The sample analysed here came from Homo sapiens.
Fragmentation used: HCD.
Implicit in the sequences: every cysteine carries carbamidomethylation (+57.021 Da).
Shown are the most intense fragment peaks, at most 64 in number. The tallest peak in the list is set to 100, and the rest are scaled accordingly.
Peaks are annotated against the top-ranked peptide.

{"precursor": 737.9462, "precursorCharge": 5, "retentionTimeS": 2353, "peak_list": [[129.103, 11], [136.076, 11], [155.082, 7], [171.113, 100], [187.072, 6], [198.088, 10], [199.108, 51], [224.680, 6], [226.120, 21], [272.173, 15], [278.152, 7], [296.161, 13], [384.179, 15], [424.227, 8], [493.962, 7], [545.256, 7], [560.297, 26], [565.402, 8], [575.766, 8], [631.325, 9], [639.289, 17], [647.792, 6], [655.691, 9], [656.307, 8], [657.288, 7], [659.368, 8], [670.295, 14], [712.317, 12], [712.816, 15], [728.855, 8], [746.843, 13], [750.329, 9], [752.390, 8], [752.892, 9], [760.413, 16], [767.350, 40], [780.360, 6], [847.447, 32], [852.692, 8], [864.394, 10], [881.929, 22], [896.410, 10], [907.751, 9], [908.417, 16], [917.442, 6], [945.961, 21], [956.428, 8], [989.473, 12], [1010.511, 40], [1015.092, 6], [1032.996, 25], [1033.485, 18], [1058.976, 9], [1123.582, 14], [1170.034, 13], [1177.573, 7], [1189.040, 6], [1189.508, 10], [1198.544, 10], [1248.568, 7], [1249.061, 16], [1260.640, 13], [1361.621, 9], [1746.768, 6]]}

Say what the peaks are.
y2 +PR (272.173); y4 +CK (560.297); y5 +V (659.368); y6 +T (760.413); y7 +S (847.447); y7²⁺ (424.227); y8 +Y (1010.511); y9 +L (1123.582); y10 +H (1260.640); y12²⁺ +KD (752.390); y15²⁺ +SGD (881.929); y16²⁺ +A (917.442); y17²⁺ +G (945.961); y18²⁺ +S (989.473); y19²⁺ +S (1032.996); y24²⁺ (1248.568); y26³⁺ +PQ (907.751); b2 +TP (199.108); b3 +P (296.161); b15²⁺ (746.843); y23-H2O²⁺ (1189.040); b3-H2O (278.152); a2 (171.113); internal-GE (187.072); internal-QP (226.120); internal-PPSYGH (639.289); internal-PSYGHQ (670.295); Imm-Y (136.076); y12²⁺ 13C (752.892); y24²⁺ 13C (1249.061)

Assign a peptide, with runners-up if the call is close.
TPPPSYGHQPQTGSGESSGASGDKDHLYSTVCKPR
Assignment confidence: near certain

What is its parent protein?
Transforming growth factor beta-1-induced transcript 1 protein (TGFB1I1, O43294), residues 33 to 67.

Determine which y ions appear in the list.
y2, y4, y5, y6, y7, y8, y9, y10, y12, y15, y16, y17, y18, y19, y24 and y26.